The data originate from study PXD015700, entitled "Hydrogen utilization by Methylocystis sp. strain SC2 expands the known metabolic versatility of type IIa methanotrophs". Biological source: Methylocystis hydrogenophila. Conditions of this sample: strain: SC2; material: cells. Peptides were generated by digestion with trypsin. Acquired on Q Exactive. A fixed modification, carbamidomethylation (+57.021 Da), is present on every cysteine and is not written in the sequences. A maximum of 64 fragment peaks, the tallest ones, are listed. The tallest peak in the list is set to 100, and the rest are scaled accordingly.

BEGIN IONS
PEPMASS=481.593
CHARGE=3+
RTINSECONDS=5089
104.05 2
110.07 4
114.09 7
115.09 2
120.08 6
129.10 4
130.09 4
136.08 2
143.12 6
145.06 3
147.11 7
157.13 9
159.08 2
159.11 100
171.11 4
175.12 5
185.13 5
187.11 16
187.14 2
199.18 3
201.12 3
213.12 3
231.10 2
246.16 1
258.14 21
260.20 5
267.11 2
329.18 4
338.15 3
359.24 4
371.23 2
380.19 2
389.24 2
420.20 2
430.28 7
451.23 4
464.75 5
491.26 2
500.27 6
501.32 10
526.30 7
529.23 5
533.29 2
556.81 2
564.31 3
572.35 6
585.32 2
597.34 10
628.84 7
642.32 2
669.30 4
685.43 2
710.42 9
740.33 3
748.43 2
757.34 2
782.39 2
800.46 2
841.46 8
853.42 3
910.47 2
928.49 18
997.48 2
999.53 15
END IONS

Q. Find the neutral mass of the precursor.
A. 1441.757 Da, where the mass equals 3 times (m/z − 1.00728).

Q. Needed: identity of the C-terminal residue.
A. Residue: lysine (K).

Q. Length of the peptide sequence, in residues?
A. Its length is 14 residues.

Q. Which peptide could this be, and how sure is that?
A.
  SVSGLASMLAHEIK (99%)

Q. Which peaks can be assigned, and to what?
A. 104.05: M immonium; 110.07: H immonium; 129.10: y1-H2O; 130.09: y1-NH3; 143.12: internal GL-CO; 145.06: internal SG; 147.11: y1; 157.13: internal LA-CO; 159.08: internal AS; 159.11: a2; 171.11: internal GL; 185.13: internal LA; 187.11: b2; 258.14: internal SGL; 260.20: y2; 267.11: internal HE; 329.18: internal SGLA; 338.15: internal AHE; 371.23: y3-H2O; 380.19: internal HEI; 389.24: y3; 451.23: internal LAHE; 464.75: y8^2+; 491.26: y9-H2O^2+; 500.27: y9^2+; 526.30: y4; 556.81: y10^2+; 585.32: y11^2+; 597.34: y5; 628.84: y12^2+; 710.42: y6; 841.46: y7; 928.49: y8; 999.53: y9

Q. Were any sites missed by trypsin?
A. No missed sites.

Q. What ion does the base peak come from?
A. Assignment for m/z 159.11: a2, i.e. the first 2 residues (SV), charge 1+, minus CO.

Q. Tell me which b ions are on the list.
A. b2.